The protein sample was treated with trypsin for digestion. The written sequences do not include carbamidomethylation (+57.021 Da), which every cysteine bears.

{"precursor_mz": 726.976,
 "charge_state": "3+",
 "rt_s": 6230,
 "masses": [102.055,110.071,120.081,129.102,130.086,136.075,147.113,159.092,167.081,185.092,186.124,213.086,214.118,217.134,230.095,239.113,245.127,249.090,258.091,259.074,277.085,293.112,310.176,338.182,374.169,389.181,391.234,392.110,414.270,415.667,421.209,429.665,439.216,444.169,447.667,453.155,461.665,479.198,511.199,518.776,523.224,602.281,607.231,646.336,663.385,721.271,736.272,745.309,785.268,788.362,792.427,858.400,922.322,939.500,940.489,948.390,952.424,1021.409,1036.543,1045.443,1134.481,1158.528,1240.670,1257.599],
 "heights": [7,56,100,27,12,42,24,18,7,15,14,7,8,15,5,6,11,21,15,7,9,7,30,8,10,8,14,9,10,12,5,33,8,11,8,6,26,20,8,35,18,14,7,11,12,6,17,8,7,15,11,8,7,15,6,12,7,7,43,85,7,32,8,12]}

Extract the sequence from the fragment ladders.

The neutral mass calculated from the precursor m/z 726.976 and charge 3+ is 2177.906 Da.

y series, read from the C-terminus, beginning at water plus a proton (19.018):
y1 147.113: +128.095 = K
y2 310.176: +163.063 = Y
y3 439.216: +129.040 = E
y4 602.281: +163.065 = Y
y5 788.362: +186.081 = W
y6 948.390: +160.028 = C(+57.02)
y7 1045.443: +97.053 = P
y8 1158.528: +113.085 = L/I
y9 1257.599: +99.071 = V
MH+ exceeds the last y ion by 921.31, corresponding to a gap, left open

Take a proton (1.007) as the start and read the b series from the N-terminus:
b2 277.085: +276.078 = perhaps E + M(+15.99) (order unknown)
b3 392.110: +115.025 = D
b 785.268: +393.158 = a gap, left open
b 922.322: +137.054 = H
b 1134.481: +212.159 = perhaps L/I + V (order unknown)

Together the steps give <gap 276.078>D<gap 393.158>HVLPCWYEYK, with each open stretch written as its mass. L is written for L/I.

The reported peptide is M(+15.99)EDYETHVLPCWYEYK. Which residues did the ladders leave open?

M(+15.99)E weighs 276.078, for the gap of 276.078.
YET weighs 393.154, for the gap of 393.158.
Its calculated mass is 2177.907 Da, and the precursor gives 2177.906.

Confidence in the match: very strong
Interpreted peaks: y1 (147.113); y2 (310.176); y3 (439.216); y4 (602.281); y5 (788.362); y6 (948.390); y7 (1045.443); y7++ (523.224); y8 (1158.528); y9 (1257.599); b2 (277.085); b3 (392.110); b6 (785.268); b7 (922.322); b7++ (461.665); b8++ (511.199); b9 (1134.481); y1-H2O (129.102); y1-NH3 (130.086); y3-H2O (421.209); b2-CH4SO (213.086); b2-H2O (259.074); b6-CH4SO (721.271); a2 (249.090); internal-PC-CO (230.095); internal-TH (239.113); internal-PC (258.091); internal-YE (293.112); internal-THV (338.182); internal-PCW (444.169); internal-PCWY (607.231); internal-PCWYE (736.272); imm(E) (102.055); imm(H) (110.071); imm(Y) (136.075); imm(W) (159.092)